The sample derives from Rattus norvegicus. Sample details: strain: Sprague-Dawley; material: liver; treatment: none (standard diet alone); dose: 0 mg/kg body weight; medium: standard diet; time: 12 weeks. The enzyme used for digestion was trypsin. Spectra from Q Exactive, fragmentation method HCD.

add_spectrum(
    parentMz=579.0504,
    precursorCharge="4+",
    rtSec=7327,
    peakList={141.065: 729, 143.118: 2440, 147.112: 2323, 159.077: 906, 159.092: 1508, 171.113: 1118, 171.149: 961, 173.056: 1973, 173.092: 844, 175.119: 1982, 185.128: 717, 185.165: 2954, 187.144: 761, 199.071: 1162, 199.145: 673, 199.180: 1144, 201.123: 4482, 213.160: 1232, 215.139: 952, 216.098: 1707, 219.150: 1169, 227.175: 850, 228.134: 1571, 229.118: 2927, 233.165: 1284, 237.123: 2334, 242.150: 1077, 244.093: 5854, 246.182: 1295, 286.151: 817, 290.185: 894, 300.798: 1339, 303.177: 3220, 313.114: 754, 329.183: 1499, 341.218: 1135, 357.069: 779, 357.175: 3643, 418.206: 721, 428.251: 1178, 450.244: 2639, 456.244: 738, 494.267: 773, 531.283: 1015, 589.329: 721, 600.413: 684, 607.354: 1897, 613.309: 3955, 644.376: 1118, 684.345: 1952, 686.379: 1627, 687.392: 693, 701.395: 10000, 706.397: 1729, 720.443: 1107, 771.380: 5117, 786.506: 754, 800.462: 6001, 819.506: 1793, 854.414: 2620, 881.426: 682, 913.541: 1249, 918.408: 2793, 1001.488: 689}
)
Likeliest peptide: HKDIILVVDNTFM(ox)SAYFQR (0.99)
Precursor mass error: +4.4 ppm
Share of listed intensity explained: 27%
Bonds covered: 11 of 18
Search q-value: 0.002
Source protein: Cystathionine gamma-lyase (Cth, P18757)
Organism: Rattus norvegicus
Peak annotations: y1 at 175.12; y2-NH3 at 286.15; y2 at 303.18; y3 at 450.24; b4 at 494.27; b5 at 607.35; y4 at 613.31; y5 at 684.35; b6 at 720.44; y6 at 771.38; b7 at 819.51; y7-CH4SO at 854.41; y7 at 918.41; y8-CH4SO at 1001.49